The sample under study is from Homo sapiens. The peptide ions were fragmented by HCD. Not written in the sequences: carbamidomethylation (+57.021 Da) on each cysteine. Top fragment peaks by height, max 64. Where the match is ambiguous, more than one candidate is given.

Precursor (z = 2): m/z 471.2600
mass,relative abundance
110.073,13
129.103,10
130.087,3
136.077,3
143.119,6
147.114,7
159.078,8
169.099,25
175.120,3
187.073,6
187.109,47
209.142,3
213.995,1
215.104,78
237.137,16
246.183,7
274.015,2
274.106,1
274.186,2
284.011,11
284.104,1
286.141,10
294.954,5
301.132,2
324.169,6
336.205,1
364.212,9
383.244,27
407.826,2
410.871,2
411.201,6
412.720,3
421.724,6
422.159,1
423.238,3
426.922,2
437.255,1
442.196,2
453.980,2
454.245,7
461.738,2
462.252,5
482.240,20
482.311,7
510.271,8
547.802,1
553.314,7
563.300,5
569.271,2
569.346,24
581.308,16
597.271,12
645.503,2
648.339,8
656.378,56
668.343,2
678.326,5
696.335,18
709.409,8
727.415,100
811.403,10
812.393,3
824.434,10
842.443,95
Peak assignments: y1 +K 147.114, y2 +V 246.183, y3 +H 383.244, y4 +V 482.311, y5 +S 569.346, y6 +S 656.378, y7 +A 727.415, y7(2+) 364.212, y8 +D 842.443, y8(2+) 421.724, b2 +VD 215.104, b3 +A 286.141, b7 696.335, y1-H2O 129.103, y1-NH3 130.087, y7-H2O 709.409, y8-H2O 824.434, y8-H2O(2+) 412.720, b5-H2O 442.196, b7-H2O 678.326, a2 187.109, a7 668.343, precursor-H2O(2+) 462.252, int(AS) 159.078, int(DA) 187.073, int(VH-CO) 209.142, int(VH) 237.137, int(DAS) 274.106, int(SVH) 324.169, int(VHV) 336.205, int(SSVH) 411.201, int(SVHV) 423.238, immonium H 110.073
Ranking: {"VDASSVHVK": "secure, 99%"}
PTMs: none; Theoretical neutral mass: 940.4978 Da; Taxon: Homo sapiens; Order taken from the database: none